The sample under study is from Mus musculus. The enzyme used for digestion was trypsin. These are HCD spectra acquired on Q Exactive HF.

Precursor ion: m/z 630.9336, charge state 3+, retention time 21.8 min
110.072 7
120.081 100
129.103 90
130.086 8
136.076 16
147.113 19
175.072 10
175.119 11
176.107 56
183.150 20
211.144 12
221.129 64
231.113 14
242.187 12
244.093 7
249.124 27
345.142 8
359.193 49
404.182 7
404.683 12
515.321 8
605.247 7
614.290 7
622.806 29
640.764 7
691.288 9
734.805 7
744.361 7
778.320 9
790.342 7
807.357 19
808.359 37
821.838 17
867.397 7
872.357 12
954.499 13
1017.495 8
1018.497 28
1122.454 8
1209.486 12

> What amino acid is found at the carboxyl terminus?
Lysine, K.

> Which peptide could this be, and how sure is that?
FTSSSTASSYNHM[Oxidation]DPDK [near certain]

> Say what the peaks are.
110.072	imm. H
120.081	imm. F
129.103	y1-H2O
130.086	y1-NH3
136.076	imm. Y
147.113	y1
175.072	internal SS
221.129	a2
231.113	b2-H2O
249.124	b2
359.193	y3
605.247	y10 2+
640.764	y11 2+
691.288	y12 2+
734.805	y13 2+
778.320	y14 2+
808.359	y7-CH4SO
821.838	y15 2+
872.357	y7
1122.454	y9
1209.486	y10

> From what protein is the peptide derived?
Torsin-1A-interacting protein 1 (Tor1aip1, Q921T2), residues 552 to 568.

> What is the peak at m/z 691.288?
m/z 691.288: y12 2+, the last 12 residues (TASSYNHMDPDK), charge 2+.

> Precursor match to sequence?
The expected m/z is 630.9319, making the error +2.7 ppm.